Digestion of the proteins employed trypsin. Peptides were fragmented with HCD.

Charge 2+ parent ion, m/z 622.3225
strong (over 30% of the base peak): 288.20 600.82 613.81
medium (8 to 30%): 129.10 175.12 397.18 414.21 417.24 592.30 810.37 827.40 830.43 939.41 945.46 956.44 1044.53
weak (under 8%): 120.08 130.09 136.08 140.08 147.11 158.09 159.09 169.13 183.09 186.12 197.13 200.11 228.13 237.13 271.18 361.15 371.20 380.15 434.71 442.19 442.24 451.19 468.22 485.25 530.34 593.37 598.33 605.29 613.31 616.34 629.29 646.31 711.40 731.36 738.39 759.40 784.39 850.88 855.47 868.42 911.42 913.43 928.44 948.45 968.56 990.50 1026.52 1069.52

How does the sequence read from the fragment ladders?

A precursor at m/z 622.3225 with charge 2+ means a neutral mass of 1242.630 Da.

The y ions, taken from the C-terminus, build up from water plus a proton (19.018):
y1 175.12: +156.10 = R
y2 288.20: +113.08 = L/I
y3 417.24: +129.04 = E
y5 646.31: +229.07 = maybe D + N; order not shown
y6 759.40: +113.09 = L/I
y7 830.43: +71.03 = A
y8 945.46: +115.03 = D
y9 1044.53: +99.07 = V
MH+ minus the last y ion: 199.11 = maybe A + Q; order not shown

From the N-terminus, the b series, with one proton (1.007) as its origin:
b? 200.11: +199.10 = maybe A + Q; order not shown
b? 414.21: +214.10 = maybe D + V; order not shown
b? 485.25: +71.04 = A
b? 598.33: +113.08 = L/I
b? 827.40: +229.07 = maybe D + N; order not shown
b? 956.44: +129.04 = E
b? 1069.52: +113.08 = L/I
Subtracting water and the last b ion from MH+: 156.11 = R

What the steps support is <gap 199.10>VDAL<gap 229.07>ELR; they leave the rest open. Leu and Ile weigh the same, so both are written L.

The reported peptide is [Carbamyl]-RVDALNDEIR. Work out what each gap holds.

- [Carbamyl]-R: calculated 199.107, observed 199.10
- ND: calculated 229.070, observed 229.07
The peptide's calculated mass is 1242.632 Da.

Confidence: almost certain
Labelled peaks:
158.09	y1-NH3
175.12	y1
200.11	b1
228.13	int LN
271.18	y2-NH3
288.20	y2
397.18	b3-NH3
414.21	b3
417.24	y3
468.22	b4-NH3
485.25	b4
598.33	b5
613.31	precursor-H2O++
613.81	precursor-NH3++
629.29	y5-NH3
646.31	y5
759.40	y6
810.37	b7-NH3
827.40	b7
830.43	y7
928.44	y8-NH3
939.41	b8-NH3
945.46	y8
956.44	b8
1026.52	y9-H2O
1044.53	y9
1069.52	b9